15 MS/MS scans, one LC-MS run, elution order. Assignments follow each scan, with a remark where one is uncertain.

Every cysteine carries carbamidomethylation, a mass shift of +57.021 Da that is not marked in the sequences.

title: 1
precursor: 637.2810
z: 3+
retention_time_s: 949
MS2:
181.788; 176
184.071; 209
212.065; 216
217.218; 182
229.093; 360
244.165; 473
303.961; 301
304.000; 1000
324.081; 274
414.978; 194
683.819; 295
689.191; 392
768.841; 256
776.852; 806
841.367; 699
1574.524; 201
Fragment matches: y2 244.17, y11++ 683.82, y13++ 776.85, y14++ 841.37, b2 229.09, b2-NH3 212.07
Possible sequences:
* NNEGEEQEVRDDNHPK [90%]
Precursor error: +0.7 ppm | Share of listed intensity explained: 47% | Protein's organism: Bos taurus

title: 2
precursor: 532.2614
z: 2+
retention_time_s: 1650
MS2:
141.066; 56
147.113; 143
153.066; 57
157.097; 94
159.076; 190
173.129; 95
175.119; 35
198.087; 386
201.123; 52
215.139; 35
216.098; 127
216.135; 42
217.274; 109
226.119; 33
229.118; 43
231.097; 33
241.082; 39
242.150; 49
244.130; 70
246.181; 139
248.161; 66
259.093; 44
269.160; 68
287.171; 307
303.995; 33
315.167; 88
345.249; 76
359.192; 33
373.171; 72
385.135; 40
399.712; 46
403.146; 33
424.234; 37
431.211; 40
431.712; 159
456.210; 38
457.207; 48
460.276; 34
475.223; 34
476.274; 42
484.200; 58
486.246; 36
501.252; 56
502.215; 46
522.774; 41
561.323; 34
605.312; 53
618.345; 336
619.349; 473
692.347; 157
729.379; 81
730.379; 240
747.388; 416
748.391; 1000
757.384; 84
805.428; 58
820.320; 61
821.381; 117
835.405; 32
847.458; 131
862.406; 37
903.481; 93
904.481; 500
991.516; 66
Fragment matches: y1 147.11, y2 248.16, y4 476.27, y5 605.31, y6 692.35, y7 805.43, b2 259.09, y3-H2O 359.19, b2-H2O 241.08, a2 231.10
Possible sequences:
* EELSEVETK [90%]
Precursor error: +0.2 ppm | Share of listed intensity explained: 9% | Protein's organism: Bos taurus
Further peaks fit a co-eluting peptide: ASGVEGTDVVK/2 at m/z 531.28, with b2 159.08, b3 216.10, y2 246.18, b4 315.17, y3 345.25, y4 460.28, y5 561.32, y6 618.35, y7 747.39, y9 903.48

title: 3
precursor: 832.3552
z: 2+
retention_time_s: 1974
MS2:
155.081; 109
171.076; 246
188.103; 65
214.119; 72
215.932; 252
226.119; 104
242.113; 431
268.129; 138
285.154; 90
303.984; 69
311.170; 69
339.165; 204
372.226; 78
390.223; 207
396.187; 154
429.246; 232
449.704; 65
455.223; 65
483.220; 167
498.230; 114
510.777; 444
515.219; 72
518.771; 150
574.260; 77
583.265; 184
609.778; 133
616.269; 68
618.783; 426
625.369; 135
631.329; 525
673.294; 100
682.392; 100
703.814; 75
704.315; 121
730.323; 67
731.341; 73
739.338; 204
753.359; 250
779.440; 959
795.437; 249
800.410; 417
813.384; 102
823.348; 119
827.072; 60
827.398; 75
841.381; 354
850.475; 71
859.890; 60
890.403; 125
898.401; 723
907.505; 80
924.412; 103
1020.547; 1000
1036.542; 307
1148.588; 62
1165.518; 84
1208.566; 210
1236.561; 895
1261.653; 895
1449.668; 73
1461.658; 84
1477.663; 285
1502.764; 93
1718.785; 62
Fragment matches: y6 704.32, y7 890.40, parent-H2O++ 823.35
Possible sequences:
* EEEEEKWEEAEAR [60%]
* anything else [40%]

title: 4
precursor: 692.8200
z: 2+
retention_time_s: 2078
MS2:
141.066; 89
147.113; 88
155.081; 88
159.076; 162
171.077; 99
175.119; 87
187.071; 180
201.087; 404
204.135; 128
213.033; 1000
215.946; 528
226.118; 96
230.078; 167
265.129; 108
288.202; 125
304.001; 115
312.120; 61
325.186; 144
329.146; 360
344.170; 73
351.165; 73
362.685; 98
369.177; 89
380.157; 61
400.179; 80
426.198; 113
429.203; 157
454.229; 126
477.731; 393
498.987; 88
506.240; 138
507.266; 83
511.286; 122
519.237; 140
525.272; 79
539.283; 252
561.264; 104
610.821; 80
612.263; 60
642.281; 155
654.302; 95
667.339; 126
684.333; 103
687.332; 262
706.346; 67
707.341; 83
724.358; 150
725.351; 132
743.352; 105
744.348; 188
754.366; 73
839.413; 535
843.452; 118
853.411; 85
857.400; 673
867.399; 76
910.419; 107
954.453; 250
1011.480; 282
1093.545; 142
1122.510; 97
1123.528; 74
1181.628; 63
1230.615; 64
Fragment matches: y7 743.35, b2 230.08, b3 329.15, b4 400.18, b7 642.28, b9 867.40, y2-H2O 201.09, y7-H2O 725.35, y8-H2O 853.41, y9-H2O 910.42, b3-NH3 312.12
Possible sequences:
* NDVAGGQPQVEAEA [90%]
Precursor error: -0.9 ppm | Share of listed intensity explained: 16% | Protein's organism: Bos taurus

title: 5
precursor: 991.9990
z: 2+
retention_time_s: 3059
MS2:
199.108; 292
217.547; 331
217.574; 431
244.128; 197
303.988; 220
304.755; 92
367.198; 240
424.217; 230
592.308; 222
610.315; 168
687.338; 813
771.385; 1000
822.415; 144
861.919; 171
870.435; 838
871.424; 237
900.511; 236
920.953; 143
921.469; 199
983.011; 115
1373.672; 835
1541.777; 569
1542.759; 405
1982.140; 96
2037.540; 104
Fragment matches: y9 900.51, y13 1373.67, y13++ 687.34, y15 1541.78, y15++ 771.39, y17++ 870.44, y18++ 920.95, b3 244.13, b7 610.32, y17-NH3++ 861.92, b5-H2O 424.22, b7-H2O 592.31, internal TP 199.11, internal PTPA 367.20
Possible sequences:
* AATPTPAPDCTPVNSATALK [90%]
Precursor error: +2.8 ppm | Share of listed intensity explained: 71% | Protein's organism: Bos taurus

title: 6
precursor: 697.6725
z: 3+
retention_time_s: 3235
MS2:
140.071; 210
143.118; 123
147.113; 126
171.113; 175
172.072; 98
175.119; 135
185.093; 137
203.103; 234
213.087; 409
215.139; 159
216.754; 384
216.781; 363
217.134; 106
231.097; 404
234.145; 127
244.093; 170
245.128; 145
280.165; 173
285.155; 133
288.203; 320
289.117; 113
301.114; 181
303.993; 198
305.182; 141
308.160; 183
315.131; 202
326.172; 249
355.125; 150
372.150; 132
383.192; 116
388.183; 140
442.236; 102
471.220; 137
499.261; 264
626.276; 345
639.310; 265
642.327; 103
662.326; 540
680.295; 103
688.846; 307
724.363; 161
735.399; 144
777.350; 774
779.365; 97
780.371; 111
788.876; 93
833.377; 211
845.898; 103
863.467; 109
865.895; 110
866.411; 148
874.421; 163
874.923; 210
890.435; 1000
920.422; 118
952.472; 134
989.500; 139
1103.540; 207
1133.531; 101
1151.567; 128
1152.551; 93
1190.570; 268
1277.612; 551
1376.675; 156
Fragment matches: y1 147.11, y2 234.15, y3 305.18, y4 442.24, y5 499.26, y6 662.33, y7 777.35, y8 890.44, y9 989.50, y10 1103.54, y11 1190.57, y12 1277.61, y12++ 639.31, y13 1376.68, y13++ 688.85, y14++ 724.36, y15++ 788.88, y16++ 845.90, y17++ 874.42, b2 231.10, y15-NH3++ 780.37, y17-NH3++ 865.90, b2-H2O 213.09, b3-H2O 326.17, b4-H2O 383.19, b6-H2O 626.28, b18-H2O++ 920.42, a2 203.10, internal LG-CO 143.12, internal LG 171.11, internal GN 172.07, internal TL 215.14, internal NE 244.09, internal LGN 285.16, internal GNE 301.11, internal NEA 315.13, internal GNEA 372.15, internal VSSN 388.18, y17++ isotope 874.92
Possible sequences:
* ETLGNEAVSSNVIDYGHASK [99%]
Precursor error: +1.9 ppm | Share of listed intensity explained: 69% | Protein's organism: Bos taurus

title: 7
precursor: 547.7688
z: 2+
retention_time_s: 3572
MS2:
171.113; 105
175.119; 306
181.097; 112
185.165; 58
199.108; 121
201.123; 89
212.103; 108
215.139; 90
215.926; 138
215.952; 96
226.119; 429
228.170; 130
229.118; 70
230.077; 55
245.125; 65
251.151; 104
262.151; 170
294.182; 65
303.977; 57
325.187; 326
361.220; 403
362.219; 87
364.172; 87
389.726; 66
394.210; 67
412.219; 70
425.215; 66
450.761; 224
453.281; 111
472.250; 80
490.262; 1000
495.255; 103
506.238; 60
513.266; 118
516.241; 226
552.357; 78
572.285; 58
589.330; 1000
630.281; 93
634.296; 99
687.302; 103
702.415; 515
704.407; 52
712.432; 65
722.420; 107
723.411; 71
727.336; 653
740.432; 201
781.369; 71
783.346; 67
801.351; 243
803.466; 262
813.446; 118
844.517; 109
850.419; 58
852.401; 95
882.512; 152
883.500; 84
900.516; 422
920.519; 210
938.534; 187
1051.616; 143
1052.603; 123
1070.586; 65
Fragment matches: y1 175.12, y4 506.24, y5 634.30, y6 781.37, y7 852.40, a2 215.14
Possible sequences:
* ELAFQEAMR [90%]
Precursor error: +0.4 ppm | Share of listed intensity explained: 7% | Protein's organism: Bos taurus

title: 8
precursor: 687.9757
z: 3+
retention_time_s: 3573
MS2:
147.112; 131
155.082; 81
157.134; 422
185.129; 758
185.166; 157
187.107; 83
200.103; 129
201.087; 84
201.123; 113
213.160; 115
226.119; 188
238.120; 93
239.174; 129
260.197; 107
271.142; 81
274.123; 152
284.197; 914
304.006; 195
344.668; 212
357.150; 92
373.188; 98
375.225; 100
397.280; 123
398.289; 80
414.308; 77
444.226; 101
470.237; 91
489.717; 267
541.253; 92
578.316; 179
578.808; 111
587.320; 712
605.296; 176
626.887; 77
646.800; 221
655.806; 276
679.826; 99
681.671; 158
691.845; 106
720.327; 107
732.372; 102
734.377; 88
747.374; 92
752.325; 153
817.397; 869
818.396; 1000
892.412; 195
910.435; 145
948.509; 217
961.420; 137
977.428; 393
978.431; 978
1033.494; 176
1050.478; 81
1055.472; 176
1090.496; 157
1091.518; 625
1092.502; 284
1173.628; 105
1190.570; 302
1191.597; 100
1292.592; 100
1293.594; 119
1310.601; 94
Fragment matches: y1 147.11, y3 375.23, y6 732.37, y7 892.41, y8 1055.47, y11 1310.60, y11++ 655.81, b5 605.30, b6 752.33, y11-H2O 1292.59, y11-H2O++ 646.80, y12-H2O++ 720.33, b3-H2O 373.19, y11-H2O isotope 1293.59
Possible sequences:
* FKDDVM[+15.9949]PGTYCEIDLDK [90%]
Precursor error: -0.9 ppm | Share of listed intensity explained: 14% | Protein's organism: Bos taurus
Further peaks fit a co-eluting peptide: AIVICPTDEDLK/2 at m/z 687.35, with b2 185.13, y2 260.20, b3 284.20, b4 397.28, y7 817.40, y8 977.43

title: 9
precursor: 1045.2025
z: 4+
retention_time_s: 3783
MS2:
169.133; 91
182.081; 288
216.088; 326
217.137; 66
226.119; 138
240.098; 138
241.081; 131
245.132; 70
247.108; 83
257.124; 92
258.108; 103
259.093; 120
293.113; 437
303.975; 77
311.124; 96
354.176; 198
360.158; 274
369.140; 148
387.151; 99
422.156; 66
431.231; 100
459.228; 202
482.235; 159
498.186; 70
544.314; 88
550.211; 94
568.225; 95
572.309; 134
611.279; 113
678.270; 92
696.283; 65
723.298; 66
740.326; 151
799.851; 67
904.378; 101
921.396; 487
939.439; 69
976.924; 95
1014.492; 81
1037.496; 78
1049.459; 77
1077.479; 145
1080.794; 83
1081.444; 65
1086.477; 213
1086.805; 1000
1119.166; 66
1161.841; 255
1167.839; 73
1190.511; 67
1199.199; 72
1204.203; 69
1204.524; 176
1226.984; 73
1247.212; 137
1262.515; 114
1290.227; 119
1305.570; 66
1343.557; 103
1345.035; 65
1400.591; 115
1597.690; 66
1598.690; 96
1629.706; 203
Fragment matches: y1 182.08, y2 311.12, y4 568.23, y5 696.28, y7 921.40, y8 1049.46, b2 245.13, b3 360.16, b4 459.23, b5 572.31, b14 1597.69, b17++ 976.92, b28+++ 1086.48, b31+++ 1204.20, y2-H2O 293.11, y3-H2O 422.16, y4-H2O 550.21, y5-H2O 678.27, y7-NH3 904.38, a2 217.14, a4 431.23, a5 544.31, internal QQP 354.18, internal EEQ-H2O 369.14, internal EEQ 387.15, internal QQPQ 482.24, internal PQQQE 611.28, internal PQQQEE 740.33, b14 isotope 1598.69
Possible sequences:
* LMDVLYASDEHEGHPEEPEAEEQVHEQQPQQQEEY [90%]
Precursor error: +1.0 ppm | Share of listed intensity explained: 47% | Protein's organism: Bos taurus

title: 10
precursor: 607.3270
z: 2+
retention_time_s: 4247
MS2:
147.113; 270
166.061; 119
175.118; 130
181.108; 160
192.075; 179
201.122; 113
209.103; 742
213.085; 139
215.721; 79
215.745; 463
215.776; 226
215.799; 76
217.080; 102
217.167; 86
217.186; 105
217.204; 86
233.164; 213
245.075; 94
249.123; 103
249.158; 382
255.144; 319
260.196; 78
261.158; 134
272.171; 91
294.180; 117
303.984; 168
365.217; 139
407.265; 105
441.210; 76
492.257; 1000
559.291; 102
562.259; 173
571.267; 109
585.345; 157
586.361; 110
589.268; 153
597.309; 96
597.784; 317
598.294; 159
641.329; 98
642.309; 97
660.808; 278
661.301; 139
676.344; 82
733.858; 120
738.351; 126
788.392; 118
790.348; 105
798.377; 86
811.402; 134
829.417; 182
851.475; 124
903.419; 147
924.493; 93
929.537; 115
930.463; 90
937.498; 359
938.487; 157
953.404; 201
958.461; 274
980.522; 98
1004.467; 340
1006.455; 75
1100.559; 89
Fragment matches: y1 147.11, y2 260.20, y3 407.27, y8 937.50, y9 1100.56, a2 249.16
Possible sequences:
* LYTNDSIFLK [90%]
Precursor error: +0.3 ppm | Share of listed intensity explained: 11%

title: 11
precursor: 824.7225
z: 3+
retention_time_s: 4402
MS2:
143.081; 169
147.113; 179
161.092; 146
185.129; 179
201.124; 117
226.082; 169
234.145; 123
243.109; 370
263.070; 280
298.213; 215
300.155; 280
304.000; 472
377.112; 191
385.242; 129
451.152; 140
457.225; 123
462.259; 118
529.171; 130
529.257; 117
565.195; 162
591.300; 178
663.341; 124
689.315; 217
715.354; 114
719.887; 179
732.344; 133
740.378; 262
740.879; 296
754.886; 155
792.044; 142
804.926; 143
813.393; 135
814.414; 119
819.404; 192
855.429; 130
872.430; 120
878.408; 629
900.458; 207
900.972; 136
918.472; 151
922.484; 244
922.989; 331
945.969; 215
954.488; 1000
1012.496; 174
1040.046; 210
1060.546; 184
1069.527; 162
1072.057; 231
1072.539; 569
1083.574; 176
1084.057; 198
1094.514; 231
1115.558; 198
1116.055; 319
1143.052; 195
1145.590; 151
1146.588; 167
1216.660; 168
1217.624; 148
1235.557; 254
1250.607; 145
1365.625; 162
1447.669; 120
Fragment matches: y1 147.11, y7 918.47, y10 1216.66, y13++ 804.93, y14++ 855.43, y16++ 954.49, b4 451.15, b5 565.20, y16-NH3++ 945.97, a2 161.09
Possible sequences:
* STM[+15.9949]DNPTTTQYANLM[+15.9949]HNFILK [90%]
Precursor error: -0.2 ppm | Share of listed intensity explained: 18% | Protein's organism: Bos taurus

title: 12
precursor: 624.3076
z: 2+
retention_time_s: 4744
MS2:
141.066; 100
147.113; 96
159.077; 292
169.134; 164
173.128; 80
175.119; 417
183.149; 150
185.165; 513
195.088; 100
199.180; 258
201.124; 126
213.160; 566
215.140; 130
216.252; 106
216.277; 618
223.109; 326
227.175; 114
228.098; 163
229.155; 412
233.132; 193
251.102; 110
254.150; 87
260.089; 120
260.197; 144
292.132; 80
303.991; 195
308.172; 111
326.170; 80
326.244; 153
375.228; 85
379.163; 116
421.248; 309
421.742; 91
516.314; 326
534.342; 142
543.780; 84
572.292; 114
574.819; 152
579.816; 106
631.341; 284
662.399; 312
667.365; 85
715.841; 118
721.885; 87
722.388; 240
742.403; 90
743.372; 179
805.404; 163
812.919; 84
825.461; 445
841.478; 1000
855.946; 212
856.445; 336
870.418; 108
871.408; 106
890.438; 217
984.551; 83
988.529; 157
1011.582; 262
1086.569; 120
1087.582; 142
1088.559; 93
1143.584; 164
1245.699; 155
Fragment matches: y1 175.12, y4 534.34, y5 662.40, y6 825.46, y7 988.53, b3 260.09
Possible sequences:
* DGSYYQLFVR [90%]
Precursor error: +1.9 ppm | Share of listed intensity explained: 12% | Protein's organism: Bos taurus
Further peaks fit a co-eluting peptide: VIIISAEGPVFSSGHDLK/3 at m/z 623.68, with y1 147.11, b2 213.16, y2 260.20, b3 326.24, y7 743.37, y8 890.44, y11 1143.58

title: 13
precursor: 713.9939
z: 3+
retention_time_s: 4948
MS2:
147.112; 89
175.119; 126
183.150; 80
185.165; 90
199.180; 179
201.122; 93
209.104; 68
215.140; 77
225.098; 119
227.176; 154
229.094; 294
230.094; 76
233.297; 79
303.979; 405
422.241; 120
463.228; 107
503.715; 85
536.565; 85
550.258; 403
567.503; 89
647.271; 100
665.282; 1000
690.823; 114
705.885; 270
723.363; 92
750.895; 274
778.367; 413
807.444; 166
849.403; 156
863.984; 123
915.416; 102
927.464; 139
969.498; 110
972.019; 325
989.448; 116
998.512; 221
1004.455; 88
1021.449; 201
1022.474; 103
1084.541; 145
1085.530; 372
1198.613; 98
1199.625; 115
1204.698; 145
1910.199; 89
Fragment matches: y1 175.12, y4 463.23, y5 550.26, y6 665.28, y7 778.37, y8 849.40, y10 1021.45, b2 227.18, y6-H2O 647.27, a2 199.18
Possible sequences:
* LLEDGEDFSLGDALDSSNSR [90%]
Precursor error: -0.2 ppm | Share of listed intensity explained: 36%

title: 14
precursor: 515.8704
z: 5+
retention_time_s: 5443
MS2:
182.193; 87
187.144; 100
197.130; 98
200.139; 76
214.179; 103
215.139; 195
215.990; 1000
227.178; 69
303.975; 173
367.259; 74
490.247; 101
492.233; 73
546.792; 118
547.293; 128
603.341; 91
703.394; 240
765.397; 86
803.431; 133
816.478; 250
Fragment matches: y7 765.40, y9++ 490.25, y10++ 546.79, y11++ 603.34, y13++ 703.39, a2 215.14, y10++ isotope 547.29
Possible sequences:
* ELVDTAHSM[+15.9949]GITVLLDVVHSHASK [60%]
* anything else [40%]

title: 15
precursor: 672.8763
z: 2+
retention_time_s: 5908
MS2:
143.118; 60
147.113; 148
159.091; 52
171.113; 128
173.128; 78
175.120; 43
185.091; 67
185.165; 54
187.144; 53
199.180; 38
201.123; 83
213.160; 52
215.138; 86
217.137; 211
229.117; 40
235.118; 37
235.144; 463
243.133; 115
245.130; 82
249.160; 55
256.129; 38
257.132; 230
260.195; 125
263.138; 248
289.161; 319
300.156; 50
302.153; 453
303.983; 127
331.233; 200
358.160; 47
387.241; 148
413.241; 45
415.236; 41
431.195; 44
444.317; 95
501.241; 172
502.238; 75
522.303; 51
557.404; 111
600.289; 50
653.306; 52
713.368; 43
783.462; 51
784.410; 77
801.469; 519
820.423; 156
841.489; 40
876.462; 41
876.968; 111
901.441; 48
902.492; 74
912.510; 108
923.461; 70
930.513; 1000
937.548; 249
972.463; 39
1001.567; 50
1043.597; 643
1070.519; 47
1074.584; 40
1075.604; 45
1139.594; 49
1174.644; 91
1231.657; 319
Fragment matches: y1 147.11, y2 260.20, y3 331.23, y4 444.32, y5 557.40, y7 801.47, y8 930.51, y9 1043.60, y9++ 522.30, y10 1174.64, y11 1231.66, b2 171.11, b3 302.15, b4 415.24, b8 901.44, y7-H2O 783.46, y8-H2O 912.51, a2 143.12, a4 387.24, internal DL-CO 201.12, internal LE-CO 215.14, internal ML-CO 217.14, internal DL 229.12, internal LE 243.13, internal ML 245.13, internal EDL 358.16, internal DLLA 413.24, internal GMLE 431.20
Possible sequences:
* LGMLEEDLLALK [99%]
Precursor error: +0.7 ppm | Share of listed intensity explained: 59% | Protein's organism: Bos taurus

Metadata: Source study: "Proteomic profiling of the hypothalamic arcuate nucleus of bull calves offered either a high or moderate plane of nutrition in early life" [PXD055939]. The specimen is from Bos taurus. Sample details: material: hypothalamic arcuate nucleus. Peptides were generated by digestion with trypsin. The fragmentation method was HCD, and the measurements were made on Q Exactive HF.